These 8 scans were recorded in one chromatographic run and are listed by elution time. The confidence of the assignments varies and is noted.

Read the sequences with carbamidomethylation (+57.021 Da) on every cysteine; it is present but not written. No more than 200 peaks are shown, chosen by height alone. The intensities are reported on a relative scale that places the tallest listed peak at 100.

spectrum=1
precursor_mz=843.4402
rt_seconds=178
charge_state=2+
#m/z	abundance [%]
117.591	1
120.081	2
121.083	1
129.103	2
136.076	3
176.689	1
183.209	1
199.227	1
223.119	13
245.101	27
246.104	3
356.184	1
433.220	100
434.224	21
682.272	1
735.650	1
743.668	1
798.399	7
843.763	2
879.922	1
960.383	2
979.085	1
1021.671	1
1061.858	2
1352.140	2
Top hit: unknown

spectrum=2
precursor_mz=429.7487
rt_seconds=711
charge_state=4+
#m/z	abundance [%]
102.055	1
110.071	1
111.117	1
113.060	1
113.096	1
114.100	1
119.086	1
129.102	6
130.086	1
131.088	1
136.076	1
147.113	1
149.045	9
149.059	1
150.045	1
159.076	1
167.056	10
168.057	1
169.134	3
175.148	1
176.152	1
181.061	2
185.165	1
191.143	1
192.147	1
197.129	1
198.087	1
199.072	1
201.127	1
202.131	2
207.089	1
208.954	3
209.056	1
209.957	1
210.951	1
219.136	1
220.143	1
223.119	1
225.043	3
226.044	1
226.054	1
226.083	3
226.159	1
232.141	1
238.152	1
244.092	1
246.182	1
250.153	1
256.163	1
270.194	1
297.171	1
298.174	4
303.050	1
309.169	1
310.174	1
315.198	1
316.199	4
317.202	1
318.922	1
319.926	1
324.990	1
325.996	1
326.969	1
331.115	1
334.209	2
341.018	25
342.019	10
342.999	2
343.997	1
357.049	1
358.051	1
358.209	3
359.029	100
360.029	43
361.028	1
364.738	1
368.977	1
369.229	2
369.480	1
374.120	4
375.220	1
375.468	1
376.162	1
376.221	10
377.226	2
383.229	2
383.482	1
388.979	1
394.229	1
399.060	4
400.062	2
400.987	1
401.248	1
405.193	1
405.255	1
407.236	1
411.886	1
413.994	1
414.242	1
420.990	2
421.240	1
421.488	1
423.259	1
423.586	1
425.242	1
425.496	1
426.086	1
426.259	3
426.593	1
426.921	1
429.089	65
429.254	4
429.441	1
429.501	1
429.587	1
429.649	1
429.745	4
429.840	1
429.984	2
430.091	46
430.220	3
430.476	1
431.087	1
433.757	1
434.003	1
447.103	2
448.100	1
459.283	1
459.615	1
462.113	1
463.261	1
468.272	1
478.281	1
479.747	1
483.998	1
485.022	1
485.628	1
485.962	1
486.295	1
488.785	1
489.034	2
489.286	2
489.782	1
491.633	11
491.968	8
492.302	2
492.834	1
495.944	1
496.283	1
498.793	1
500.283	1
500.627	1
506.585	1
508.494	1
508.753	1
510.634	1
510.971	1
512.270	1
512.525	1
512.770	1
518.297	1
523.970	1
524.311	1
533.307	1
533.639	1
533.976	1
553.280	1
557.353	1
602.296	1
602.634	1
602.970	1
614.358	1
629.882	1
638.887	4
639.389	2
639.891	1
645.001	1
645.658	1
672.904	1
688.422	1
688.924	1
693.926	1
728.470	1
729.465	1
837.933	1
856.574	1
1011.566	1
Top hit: ENPVYEKKPKKEVK 0.90
Modified residues: none | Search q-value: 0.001 | Stretches of unproven order: E1-N2, P9-E12
Peaks accounted for: y1 = 147.113; y2 = 246.182; y6 = 728.470; y6++ = 364.738; y8++ = 492.834; y9++ = 557.353; y10++ = 638.887; y10+++ = 426.259; y11++ = 688.422; y11+++ = 459.283; y12+++ = 491.633; y12++++ = 368.977; b2 = 244.092; y1-H2O = 129.102; y1-NH3 = 130.086; y10-H2O++ = 629.882; b2-H2O = 226.083; a1 = 102.055; precursor-H2O++++ = 425.242; precursor-NH3++++ = 425.496; immonium Y = 136.076; y12++++ iso1 = 369.229; y12++++ iso2 = 369.480; y10+++ iso1 = 426.593; y11+++ iso1 = 459.615; y12+++ iso1 = 491.968; y12+++ iso2 = 492.302; y10++ iso1 = 639.389; y10++ iso2 = 639.891; y11++ iso1 = 688.924

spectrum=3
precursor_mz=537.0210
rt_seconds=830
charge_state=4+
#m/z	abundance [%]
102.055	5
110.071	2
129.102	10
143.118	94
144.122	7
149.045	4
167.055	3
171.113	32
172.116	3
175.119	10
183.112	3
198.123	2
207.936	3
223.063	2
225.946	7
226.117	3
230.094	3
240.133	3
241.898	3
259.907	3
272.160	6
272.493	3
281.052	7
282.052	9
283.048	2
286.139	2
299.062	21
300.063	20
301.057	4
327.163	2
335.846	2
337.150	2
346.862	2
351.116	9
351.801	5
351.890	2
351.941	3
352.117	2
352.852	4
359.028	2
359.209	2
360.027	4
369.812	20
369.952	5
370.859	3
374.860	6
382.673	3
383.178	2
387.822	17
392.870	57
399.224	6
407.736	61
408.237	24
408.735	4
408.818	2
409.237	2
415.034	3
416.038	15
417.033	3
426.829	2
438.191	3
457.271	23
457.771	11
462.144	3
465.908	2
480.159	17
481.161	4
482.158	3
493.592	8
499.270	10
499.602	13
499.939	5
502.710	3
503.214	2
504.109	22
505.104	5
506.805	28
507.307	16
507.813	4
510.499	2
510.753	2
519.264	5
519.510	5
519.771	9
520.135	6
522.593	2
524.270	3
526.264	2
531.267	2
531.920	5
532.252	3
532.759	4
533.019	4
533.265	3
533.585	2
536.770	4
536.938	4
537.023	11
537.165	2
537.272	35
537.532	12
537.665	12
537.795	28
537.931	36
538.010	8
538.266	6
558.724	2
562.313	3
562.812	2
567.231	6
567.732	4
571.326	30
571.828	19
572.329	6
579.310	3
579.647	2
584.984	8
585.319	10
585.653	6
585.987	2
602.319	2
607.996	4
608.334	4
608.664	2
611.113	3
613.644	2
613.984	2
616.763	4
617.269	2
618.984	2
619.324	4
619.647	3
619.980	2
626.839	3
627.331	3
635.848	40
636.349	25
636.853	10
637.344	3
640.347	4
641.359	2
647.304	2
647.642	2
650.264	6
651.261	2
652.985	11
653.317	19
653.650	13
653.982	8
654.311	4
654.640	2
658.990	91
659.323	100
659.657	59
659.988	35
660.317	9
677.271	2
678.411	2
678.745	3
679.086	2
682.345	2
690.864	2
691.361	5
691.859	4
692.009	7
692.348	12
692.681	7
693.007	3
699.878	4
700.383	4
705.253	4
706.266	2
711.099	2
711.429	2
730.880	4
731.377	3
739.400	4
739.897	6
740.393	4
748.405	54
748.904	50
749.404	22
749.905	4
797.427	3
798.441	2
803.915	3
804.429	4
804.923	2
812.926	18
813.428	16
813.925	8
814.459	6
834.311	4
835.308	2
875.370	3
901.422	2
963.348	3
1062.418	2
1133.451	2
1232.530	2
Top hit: not identified

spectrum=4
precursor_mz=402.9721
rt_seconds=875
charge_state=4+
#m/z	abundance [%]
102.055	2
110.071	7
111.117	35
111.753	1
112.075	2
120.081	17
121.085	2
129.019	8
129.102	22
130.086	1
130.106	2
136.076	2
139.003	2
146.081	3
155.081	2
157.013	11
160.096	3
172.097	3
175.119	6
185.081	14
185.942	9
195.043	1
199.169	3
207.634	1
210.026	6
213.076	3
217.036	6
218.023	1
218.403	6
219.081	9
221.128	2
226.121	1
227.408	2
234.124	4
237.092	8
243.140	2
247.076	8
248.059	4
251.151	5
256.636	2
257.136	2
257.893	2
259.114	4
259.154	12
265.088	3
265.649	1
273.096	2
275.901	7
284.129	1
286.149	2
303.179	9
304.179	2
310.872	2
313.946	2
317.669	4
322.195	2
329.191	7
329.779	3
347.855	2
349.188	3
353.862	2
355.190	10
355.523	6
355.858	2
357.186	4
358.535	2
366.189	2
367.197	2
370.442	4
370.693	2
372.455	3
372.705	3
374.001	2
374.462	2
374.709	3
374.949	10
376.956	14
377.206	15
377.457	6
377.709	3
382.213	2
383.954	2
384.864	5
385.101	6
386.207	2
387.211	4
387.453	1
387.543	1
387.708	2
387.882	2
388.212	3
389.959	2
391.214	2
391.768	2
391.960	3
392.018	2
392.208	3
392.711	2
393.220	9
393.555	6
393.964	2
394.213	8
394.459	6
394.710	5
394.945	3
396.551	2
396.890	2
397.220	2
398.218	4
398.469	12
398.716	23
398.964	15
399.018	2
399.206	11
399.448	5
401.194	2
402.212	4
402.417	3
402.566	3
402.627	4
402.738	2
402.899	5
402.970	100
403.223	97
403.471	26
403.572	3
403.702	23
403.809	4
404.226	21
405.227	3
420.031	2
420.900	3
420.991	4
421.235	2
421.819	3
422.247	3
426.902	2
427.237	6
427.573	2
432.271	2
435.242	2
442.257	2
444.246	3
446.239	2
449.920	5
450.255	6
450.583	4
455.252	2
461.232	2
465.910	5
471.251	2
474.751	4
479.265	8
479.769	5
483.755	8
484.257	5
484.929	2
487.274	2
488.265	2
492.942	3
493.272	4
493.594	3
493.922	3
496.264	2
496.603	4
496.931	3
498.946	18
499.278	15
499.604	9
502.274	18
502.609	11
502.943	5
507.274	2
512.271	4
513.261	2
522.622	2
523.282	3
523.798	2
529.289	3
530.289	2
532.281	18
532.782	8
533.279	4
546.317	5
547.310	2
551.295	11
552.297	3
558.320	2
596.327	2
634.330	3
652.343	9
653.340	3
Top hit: NFRKPGEKTFTQR 0.99
Modified residues: none | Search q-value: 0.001 | Stretches of unproven order: G6-K8, F10-T11
Peaks accounted for: y1 = 175.119; y2 = 303.179; y4 = 551.295; y5 = 652.343; y8++ = 483.755; y9++ = 532.281; y9+++ = 355.190; y10++ = 596.327; y11+++ = 449.920; y12+++ = 498.946; y12++++ = 374.462; b4 = 546.317; b8++ = 479.265; y2-NH3 = 286.149; y5-H2O = 634.330; y5-H2O++ = 317.669; y6-NH3++ = 382.213; y7-H2O++ = 446.239; y8-H2O++ = 474.751; y9-H2O++ = 523.282; b3-NH3 = 401.194; b4-NH3 = 529.289; a2 = 234.124; precursor-H2O++++ = 398.469; precursor-NH3++++ = 398.716; precursor++++ = 402.970; int FRK = 432.271; immonium E = 102.055; immonium F = 120.081; immonium F iso1 = 121.085; y2 iso1 = 304.179; y9+++ iso1 = 355.523; y9+++ iso2 = 355.858; y12++++ iso1 = 374.709; precursor-NH3++++ iso1 = 398.964; precursor++++ iso1 = 403.223; precursor++++ iso2 = 403.471; y11+++ iso1 = 450.255; b8++ iso1 = 479.769; y8++ iso1 = 484.257; y12+++ iso1 = 499.278; y9++ iso1 = 532.782; y9++ iso2 = 533.279; y4 iso1 = 552.297

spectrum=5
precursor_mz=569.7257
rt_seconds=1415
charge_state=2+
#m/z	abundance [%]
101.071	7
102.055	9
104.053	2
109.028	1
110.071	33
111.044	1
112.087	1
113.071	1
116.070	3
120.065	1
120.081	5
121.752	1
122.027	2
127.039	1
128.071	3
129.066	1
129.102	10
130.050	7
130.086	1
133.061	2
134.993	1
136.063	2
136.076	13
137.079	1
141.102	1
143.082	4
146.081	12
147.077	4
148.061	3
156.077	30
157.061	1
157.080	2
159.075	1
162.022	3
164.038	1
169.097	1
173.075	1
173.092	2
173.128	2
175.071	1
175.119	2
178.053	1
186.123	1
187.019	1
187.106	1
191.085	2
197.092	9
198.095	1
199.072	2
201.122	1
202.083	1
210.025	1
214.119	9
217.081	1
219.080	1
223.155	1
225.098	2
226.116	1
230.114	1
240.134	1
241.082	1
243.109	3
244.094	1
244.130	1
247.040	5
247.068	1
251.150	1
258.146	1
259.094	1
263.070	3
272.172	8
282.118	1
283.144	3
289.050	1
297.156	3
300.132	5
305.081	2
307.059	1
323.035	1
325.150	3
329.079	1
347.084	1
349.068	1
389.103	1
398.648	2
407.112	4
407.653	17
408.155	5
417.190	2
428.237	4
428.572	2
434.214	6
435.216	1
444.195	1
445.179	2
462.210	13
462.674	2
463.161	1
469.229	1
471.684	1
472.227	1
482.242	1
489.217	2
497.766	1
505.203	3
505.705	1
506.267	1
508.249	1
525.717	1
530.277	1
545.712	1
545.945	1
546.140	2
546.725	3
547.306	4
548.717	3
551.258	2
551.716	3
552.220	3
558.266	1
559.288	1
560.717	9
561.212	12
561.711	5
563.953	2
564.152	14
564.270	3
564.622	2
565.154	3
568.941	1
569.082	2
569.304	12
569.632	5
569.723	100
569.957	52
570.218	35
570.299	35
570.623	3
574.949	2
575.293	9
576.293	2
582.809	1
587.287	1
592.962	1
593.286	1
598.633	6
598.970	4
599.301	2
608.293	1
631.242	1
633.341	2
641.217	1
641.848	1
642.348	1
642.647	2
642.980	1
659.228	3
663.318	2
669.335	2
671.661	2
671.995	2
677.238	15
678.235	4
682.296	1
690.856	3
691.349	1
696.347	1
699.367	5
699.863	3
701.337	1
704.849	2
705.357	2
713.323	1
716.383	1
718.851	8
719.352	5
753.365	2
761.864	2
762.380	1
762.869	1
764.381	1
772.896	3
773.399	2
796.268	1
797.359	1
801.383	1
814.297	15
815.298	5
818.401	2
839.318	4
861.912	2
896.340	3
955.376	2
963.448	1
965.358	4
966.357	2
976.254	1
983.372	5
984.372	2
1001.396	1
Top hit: no confident match

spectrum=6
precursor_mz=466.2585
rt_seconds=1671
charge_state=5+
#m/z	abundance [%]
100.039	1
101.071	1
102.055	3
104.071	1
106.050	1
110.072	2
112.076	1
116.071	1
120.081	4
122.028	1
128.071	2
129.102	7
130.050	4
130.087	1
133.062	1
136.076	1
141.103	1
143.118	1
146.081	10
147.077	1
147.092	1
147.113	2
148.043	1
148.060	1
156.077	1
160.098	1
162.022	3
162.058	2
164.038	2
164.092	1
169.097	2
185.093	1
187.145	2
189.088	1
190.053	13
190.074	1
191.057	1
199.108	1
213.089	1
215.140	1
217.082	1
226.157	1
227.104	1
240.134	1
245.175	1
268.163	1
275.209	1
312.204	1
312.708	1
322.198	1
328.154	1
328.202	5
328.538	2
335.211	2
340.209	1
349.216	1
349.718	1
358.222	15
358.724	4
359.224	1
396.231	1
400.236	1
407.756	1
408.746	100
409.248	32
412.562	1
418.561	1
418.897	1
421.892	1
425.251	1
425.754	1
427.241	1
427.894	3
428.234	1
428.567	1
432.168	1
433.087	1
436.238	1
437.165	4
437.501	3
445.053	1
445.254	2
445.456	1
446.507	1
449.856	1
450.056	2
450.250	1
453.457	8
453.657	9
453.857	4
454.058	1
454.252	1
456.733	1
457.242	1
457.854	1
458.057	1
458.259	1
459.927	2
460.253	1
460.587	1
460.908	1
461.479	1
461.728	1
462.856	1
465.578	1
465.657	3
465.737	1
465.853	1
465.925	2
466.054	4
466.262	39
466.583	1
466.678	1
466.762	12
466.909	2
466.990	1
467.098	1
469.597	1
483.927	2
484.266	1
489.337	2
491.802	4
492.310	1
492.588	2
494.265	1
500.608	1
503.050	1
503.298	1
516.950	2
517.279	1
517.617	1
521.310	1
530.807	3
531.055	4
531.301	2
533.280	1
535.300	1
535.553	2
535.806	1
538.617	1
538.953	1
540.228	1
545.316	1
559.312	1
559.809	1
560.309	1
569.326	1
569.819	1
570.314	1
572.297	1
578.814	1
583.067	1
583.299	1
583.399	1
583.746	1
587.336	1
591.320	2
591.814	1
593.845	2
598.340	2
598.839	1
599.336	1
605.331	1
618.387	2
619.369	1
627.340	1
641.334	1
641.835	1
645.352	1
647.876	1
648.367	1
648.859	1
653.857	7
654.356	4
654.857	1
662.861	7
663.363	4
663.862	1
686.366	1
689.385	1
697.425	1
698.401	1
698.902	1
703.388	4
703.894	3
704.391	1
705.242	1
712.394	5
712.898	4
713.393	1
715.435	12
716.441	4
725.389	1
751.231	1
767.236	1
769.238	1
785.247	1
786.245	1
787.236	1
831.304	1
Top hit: [Acetyl]-M[Oxidation]EGVEEKKKEVPAVPETLKK 0.90
Modified residues: acetylation on the N-terminus and oxidation on M1 | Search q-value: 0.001 | Stretches of unproven order: E2-V11, P12-A13, T17-L18
Peaks accounted for: y1 = 147.113; y2 = 275.209; y4 = 489.337; y4++ = 245.175; y5 = 618.387; y6 = 715.435; y6++ = 358.222; y7++ = 407.756; y9++ = 491.802; y9+++ = 328.202; b1 = 190.053; y1-H2O = 129.102; y1-NH3 = 130.087; y6-H2O = 697.425; y6-H2O++ = 349.216; b5-CH4SO = 540.228; a1 = 162.058; precursor-CH4SO^5 = 453.457; precursor-NH3^5 = 462.856; immonium E = 102.055; b1 iso1 = 191.057; y9+++ iso1 = 328.538; y6-H2O++ iso1 = 349.718; y6++ iso1 = 358.724; y6++ iso2 = 359.224; precursor-CH4SO^5 iso1 = 453.657; precursor-CH4SO^5 iso2 = 453.857; precursor-CH4SO^5 iso3 = 454.058; y6 iso1 = 716.441

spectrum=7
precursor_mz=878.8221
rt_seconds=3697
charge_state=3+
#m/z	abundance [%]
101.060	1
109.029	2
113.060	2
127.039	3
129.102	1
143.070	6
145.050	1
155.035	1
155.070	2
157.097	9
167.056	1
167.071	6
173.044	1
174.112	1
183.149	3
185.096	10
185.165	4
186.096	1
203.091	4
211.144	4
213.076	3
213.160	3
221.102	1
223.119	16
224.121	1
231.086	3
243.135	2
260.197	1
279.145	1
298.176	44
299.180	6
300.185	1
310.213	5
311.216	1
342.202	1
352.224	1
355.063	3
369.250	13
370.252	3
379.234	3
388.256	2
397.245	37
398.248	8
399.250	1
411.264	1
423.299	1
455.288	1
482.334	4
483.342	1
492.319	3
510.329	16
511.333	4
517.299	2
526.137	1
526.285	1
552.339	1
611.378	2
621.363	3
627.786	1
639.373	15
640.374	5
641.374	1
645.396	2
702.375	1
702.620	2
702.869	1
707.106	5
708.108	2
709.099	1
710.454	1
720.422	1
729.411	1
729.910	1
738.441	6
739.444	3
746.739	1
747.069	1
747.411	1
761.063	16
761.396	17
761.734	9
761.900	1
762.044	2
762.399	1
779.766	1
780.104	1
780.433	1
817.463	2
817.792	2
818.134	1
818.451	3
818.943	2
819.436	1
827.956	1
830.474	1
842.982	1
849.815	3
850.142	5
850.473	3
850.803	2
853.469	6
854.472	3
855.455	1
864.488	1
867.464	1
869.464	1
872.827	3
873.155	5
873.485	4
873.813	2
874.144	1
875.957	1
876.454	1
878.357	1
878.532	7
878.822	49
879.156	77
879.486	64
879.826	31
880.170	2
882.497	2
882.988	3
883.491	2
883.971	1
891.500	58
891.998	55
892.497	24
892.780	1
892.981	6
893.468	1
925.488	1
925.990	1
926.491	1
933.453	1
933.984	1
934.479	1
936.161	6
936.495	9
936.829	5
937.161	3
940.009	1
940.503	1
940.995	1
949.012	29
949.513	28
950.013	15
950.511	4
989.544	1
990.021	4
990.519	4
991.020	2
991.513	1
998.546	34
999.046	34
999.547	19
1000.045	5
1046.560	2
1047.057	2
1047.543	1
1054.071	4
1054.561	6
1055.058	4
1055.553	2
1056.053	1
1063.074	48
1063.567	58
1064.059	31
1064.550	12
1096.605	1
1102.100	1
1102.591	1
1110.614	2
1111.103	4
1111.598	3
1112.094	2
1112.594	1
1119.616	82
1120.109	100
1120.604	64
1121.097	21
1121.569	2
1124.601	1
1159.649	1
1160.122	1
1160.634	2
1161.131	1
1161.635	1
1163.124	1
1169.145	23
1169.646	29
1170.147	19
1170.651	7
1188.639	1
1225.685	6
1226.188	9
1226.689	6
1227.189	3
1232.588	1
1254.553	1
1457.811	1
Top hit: SPLVLEVDPNIQAVRTQEKEQIK 0.99
Modified residues: none | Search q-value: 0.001 | Stretches of unproven order: P9-I11, Q12-V14, R15-E18, I22-K23
Peaks accounted for: y2 = 260.197; y3 = 388.256; y4 = 517.299; y5 = 645.396; y9 = 1159.649; y12 = 1457.811; y12++ = 729.411; y15++ = 891.500; y16++ = 949.012; y17++ = 998.546; y18++ = 1063.074; y19++ = 1119.616; y20++ = 1169.145; y20+++ = 779.766; y21++ = 1225.685; y21+++ = 817.463; y22+++ = 849.815; b3 = 298.176; b4 = 397.245; b5 = 510.329; b6 = 639.373; b7 = 738.441; b8 = 853.469; y1-H2O = 129.102; y15-H2O++ = 882.497; y15-NH3++ = 882.988; y16-H2O++ = 940.009; y16-NH3++ = 940.503; y17-H2O++ = 989.544; y18-H2O++ = 1054.071; y19-H2O++ = 1110.614; y19-NH3++ = 1111.103; b4-H2O = 379.234; b5-H2O = 492.319; b6-H2O = 621.363; b10-H2O = 1046.560; b10-NH3 = 1047.543; a2 = 157.097; a4 = 369.250; a5 = 482.334; a6 = 611.378; precursor+++ = 878.822; int PL-CO = 183.149; int LV-CO = 185.165; int PL = 211.144; int LV = 213.160; int LE = 243.135; int PLV = 310.213; int VLE = 342.202; int PLVL = 423.299; int LVLE = 455.288; int PLVLE = 552.339; b3 iso1 = 299.180; b3 iso2 = 300.185; int PLV iso1 = 311.216; a4 iso1 = 370.252; b4 iso1 = 398.248; b4 iso2 = 399.250; a5 iso1 = 483.342; b5 iso1 = 511.333; b6 iso1 = 640.374; b6 iso2 = 641.374; y12++ iso1 = 729.910; b7 iso1 = 739.444; y20+++ iso1 = 780.104; y20+++ iso2 = 780.433; y21+++ iso1 = 817.792; y22+++ iso1 = 850.142; y22+++ iso2 = 850.473; y22+++ iso3 = 850.803; b8 iso1 = 854.472; precursor+++ iso1 = 879.156; precursor+++ iso2 = 879.486; precursor+++ iso3 = 879.826; y15-NH3++ iso1 = 883.491; y15++ iso1 = 891.998; y15++ iso2 = 892.497; y16++ iso1 = 949.513; y16++ iso2 = 950.013; y16++ iso3 = 950.511; y17++ iso1 = 999.046; y17++ iso2 = 999.547; y17++ iso3 = 1000.045; y18++ iso1 = 1063.567; y18++ iso2 = 1064.059; y19-NH3++ iso1 = 1111.598; y19-NH3++ iso2 = 1112.094; y19-NH3++ iso3 = 1112.594; y19++ iso1 = 1120.109; y19++ iso2 = 1120.604; y19++ iso3 = 1121.097; y20++ iso1 = 1169.646; y20++ iso2 = 1170.147; y20++ iso3 = 1170.651; y21++ iso1 = 1226.188; y21++ iso2 = 1226.689; y21++ iso3 = 1227.189

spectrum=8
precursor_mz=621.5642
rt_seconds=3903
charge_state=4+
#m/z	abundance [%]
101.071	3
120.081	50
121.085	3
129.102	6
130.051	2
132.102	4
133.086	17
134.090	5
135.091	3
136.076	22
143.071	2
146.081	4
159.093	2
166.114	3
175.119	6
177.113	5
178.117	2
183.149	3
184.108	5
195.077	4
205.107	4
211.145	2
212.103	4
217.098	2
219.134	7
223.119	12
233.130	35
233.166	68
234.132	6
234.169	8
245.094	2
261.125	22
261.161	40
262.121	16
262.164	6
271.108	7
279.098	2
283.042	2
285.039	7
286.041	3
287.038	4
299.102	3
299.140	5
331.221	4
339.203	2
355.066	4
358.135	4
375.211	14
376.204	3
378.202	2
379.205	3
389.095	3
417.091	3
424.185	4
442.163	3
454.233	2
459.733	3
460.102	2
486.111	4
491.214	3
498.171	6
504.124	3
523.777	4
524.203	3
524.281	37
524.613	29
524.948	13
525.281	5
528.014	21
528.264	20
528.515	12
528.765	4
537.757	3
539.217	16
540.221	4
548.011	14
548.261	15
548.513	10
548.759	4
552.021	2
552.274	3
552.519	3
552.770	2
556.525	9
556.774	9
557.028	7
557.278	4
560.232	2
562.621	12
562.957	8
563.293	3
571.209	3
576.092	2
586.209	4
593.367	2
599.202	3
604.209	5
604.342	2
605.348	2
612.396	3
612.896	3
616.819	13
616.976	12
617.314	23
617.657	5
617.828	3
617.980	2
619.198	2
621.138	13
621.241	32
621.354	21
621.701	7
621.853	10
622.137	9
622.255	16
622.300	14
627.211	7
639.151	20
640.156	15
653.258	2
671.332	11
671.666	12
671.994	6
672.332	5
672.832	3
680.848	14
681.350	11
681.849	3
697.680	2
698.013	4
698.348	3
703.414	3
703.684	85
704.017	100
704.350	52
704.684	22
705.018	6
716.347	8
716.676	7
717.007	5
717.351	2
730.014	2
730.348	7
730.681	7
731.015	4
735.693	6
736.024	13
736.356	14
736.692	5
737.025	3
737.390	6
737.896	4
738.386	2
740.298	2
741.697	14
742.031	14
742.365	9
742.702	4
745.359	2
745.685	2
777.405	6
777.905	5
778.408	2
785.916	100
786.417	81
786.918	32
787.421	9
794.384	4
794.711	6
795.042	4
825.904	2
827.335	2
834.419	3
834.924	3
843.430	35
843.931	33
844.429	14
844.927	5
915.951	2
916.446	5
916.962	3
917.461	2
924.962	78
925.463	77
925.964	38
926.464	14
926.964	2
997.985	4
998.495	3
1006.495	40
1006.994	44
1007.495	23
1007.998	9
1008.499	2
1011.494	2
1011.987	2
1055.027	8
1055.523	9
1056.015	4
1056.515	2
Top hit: LFNPYYDPLQWKSSHFERR 0.99
Modified residues: none | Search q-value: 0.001 | Stretches of unproven order: L1-F2, S13-E17
Peaks accounted for: y1 = 175.119; y2 = 331.221; y2++ = 166.114; y7++ = 459.733; y8++ = 523.777; y9++ = 616.819; y10++ = 680.848; y10+++ = 454.233; y11++ = 737.390; y12++ = 785.916; y12+++ = 524.281; y13++ = 843.430; y13+++ = 562.621; y14++ = 924.962; y14+++ = 616.976; y15++ = 1006.495; y15+++ = 671.332; y16++ = 1055.027; y16+++ = 703.684; y16++++ = 528.014; y17+++ = 741.697; y17++++ = 556.525; b2 = 261.161; y12-NH3++ = 777.405; y13-H2O++ = 834.419; y13-NH3++ = 834.924; y14-H2O++ = 915.951; y14-NH3++ = 916.446; y15-NH3++ = 997.985; a2 = 233.166; int PL-CO = 183.149; int NP-CO = 184.108; int PL = 211.145; int NP = 212.103; int PY-CO = 233.130; int PY = 261.125; int FN = 262.121; int YD = 279.098; int PLQ = 339.203; int PYY = 424.185; int YYD = 442.163; int PLQW = 525.281; int PYYD = 539.217; immonium Q = 101.071; immonium F = 120.081; immonium Y = 136.076; immonium W = 159.093; immonium F iso1 = 121.085; int PY-CO iso1 = 234.132; a2 iso1 = 234.169; b2 iso1 = 262.164; y12+++ iso1 = 524.613; y12+++ iso2 = 524.948; y16++++ iso1 = 528.264; y16++++ iso2 = 528.515; y16++++ iso3 = 528.765; int PYYD iso1 = 540.221; y17++++ iso1 = 556.774; y17++++ iso2 = 557.028; y17++++ iso3 = 557.278; y13+++ iso1 = 562.957; y13+++ iso2 = 563.293; y14+++ iso1 = 617.314; y15+++ iso1 = 671.666; y15+++ iso2 = 671.994; y15+++ iso3 = 672.332; y10++ iso1 = 681.350; y10++ iso2 = 681.849; y16+++ iso1 = 704.017; y16+++ iso2 = 704.350; y16+++ iso3 = 704.684; y11++ iso1 = 737.896; y17+++ iso1 = 742.031; y17+++ iso2 = 742.365; y17+++ iso3 = 742.702; y12-NH3++ iso1 = 777.905; y12-NH3++ iso2 = 778.408; y12++ iso1 = 786.417; y12++ iso2 = 786.918; y12++ iso3 = 787.421; y13++ iso1 = 843.931; y13++ iso2 = 844.429; y13++ iso3 = 844.927; y14++ iso1 = 925.463; y14++ iso2 = 925.964; y14++ iso3 = 926.464; y15-NH3++ iso1 = 998.495; y15++ iso1 = 1006.994; y15++ iso2 = 1007.495; y15++ iso3 = 1007.998; y16++ iso1 = 1055.523

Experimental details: The material is from Homo sapiens. Human ileum-derived organoids with doxycycline-inducible NEUROG3 were differentiated into enteroendocrine cells to study prohormone processing. CRISPR-Cas9 knockouts of hormone-processing proteases (PCSK1, PCSK2, PCSK1/PCSK2, CPE, CPB1 and others) were compared with parental and wild-type sibling clones by peptidomics of intracellular lysates and stimulated secretomes, in technical triplicates. The sample: genotype: CPE knockout. The samples were not digested with a protease. The experiment used Orbitrap Exploris 480 as its mass spectrometer.